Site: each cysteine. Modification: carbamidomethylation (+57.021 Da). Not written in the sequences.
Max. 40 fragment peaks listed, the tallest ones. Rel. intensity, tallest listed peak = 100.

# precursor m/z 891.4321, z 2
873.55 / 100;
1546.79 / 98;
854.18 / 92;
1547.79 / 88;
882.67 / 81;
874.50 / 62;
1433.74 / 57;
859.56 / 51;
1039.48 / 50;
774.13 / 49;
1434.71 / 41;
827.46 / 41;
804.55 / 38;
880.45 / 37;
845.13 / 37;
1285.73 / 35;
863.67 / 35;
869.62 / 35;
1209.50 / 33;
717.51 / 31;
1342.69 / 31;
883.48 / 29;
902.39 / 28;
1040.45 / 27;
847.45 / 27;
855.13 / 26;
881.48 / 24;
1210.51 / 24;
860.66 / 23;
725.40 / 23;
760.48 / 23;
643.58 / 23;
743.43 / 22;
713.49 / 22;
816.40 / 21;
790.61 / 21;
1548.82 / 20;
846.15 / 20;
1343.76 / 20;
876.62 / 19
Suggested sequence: WVSSLAVHPAGDNVICG (90%)
Calculated mass: 1780.8567 Da | Error: -3.9 ppm | Backbone bonds with an ion: 5 of 16 | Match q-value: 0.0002 | Measured neutral mass: 1780.850 Da | Peptide ends: one end was not made by the enzyme | Order not shown by the fragments: W1-L5, A6-V7, P9-V14, C16-G17
Matched peaks: {"717.51": "b14^2+", "725.40": "b7-18", "743.43": "b7", "774.13": "b15^2+", "880.45": "b8", "881.48": "b8 isotope", "882.67": "prec-18^2+", "902.39": "y9", "1039.48": "y10", "1040.45": "y10 isotope", "1209.50": "y12", "1210.51": "y12 isotope", "1433.74": "b14", "1434.71": "b14 isotope", "1546.79": "b15", "1547.79": "b15 isotope"}

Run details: Sample conditions: run type: standard; material: synthetic tryptic peptide pool. Instrument used: Orbitrap Fusion ETD. Fragmentation used: CID. MS2 resolution: low (0.5 m/z tolerance). No biological sample was used; the peptides were synthesised.